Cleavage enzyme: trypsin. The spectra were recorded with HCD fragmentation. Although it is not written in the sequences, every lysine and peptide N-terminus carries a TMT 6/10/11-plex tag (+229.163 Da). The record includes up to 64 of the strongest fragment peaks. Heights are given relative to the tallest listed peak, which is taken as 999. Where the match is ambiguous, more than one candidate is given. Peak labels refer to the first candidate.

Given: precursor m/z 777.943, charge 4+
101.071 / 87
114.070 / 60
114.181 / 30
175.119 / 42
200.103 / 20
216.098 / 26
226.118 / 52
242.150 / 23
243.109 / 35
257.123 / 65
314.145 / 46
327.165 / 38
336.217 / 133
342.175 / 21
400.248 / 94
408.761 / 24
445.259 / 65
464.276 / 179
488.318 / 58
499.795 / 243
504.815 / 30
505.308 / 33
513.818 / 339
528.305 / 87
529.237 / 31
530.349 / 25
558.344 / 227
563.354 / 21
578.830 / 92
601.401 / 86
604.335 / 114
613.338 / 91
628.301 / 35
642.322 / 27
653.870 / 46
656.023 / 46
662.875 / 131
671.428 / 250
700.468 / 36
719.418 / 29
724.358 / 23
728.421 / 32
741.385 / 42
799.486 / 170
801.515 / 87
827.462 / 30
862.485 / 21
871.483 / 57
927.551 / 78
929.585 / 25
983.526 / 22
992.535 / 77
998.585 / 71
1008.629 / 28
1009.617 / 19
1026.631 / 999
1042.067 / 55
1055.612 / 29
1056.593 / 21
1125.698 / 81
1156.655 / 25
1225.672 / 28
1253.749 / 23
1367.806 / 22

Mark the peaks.
y1+	175.119
y4+	488.318
y5+	601.401
y6+	700.468
y7+	801.515
y8+	929.585
y9+	1026.631
y9++	513.818
y10+	1125.698
y10++	563.354
y11+	1253.749
y12+	1367.806
y15++	827.462
b2+	445.259
b3+	558.344
b4+	671.428
b5+	799.486
b6+	927.551
b7+	998.585
b8+	1055.612
b9+	1156.655
y9-H2O+	1008.629
y9-NH3+	1009.617
y9-H2O++	504.815
y9-NH3++	505.308
b10-H2O+	1225.672
a3+	530.349
internal-QA	200.103
internal-SQ	216.098
internal-PQ	226.118
internal-QI	242.150
internal-NQ	243.109
internal-QQ	257.123
internal-QAN	314.145
internal-PQT	327.165
internal-NQV	342.175
imm(Q)	101.071

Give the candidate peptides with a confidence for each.
- SQILQQAGTSVLSQANQVPQTVLSLLR (0.90)

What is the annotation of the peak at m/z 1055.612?
What appears at m/z 1055.612 is b8+, namely the first 8 residues (SQILQQAG), charge 1+.

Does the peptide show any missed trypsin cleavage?
No missed sites.

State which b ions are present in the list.
b2, b3, b4, b5, b6, b7, b8 and b9.